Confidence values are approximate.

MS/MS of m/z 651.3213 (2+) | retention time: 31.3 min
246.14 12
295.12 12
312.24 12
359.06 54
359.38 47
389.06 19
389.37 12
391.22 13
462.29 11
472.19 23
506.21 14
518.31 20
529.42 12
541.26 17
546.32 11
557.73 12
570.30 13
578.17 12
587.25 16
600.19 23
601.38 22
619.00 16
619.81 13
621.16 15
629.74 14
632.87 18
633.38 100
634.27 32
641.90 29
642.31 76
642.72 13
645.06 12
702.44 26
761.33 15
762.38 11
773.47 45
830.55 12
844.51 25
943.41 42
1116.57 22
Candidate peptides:
* GQSGQAATELPSR (secure, 99%)
Calculated mass: 1300.6371 Da
Mass error: -7.0 ppm
Backbone bonds with an ion: 7 of 12
Source protein: Uncharacterized protein (AB1Y20_016577, A0AB34ICU4)
Species: Prymnesium parvum
Measured neutral mass: 1300.628 Da
Annotated peaks:
| m/z | ion |
|---|---|
| 359.06 | y3 |
| 472.19 | y4 |
| 601.38 | y5 |
| 702.44 | y6 |
| 773.47 | y7 |
| 844.51 | y8 |
| 1116.57 | y11 |
| 600.19 | b7 |
| 943.41 | b10 |
| 312.24 | b4-H2O |
| 642.31 | precursor-H2O²⁺ |

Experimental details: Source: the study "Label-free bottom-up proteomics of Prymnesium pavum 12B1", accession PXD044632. In terms of species, the sample is from Prymnesium parvum. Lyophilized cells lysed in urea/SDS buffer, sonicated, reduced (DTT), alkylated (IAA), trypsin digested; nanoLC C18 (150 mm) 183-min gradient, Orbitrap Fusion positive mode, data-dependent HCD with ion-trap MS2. Sample details: strain: 12B1; material: lyophilized cell pellet; extract: tryptic peptides (urea/SDS lysate). Peptides were generated by digestion with trypsin. The measurements used Orbitrap Fusion as the mass spectrometer and CID for fragmentation. Fragment tolerance: 0.5 m/z.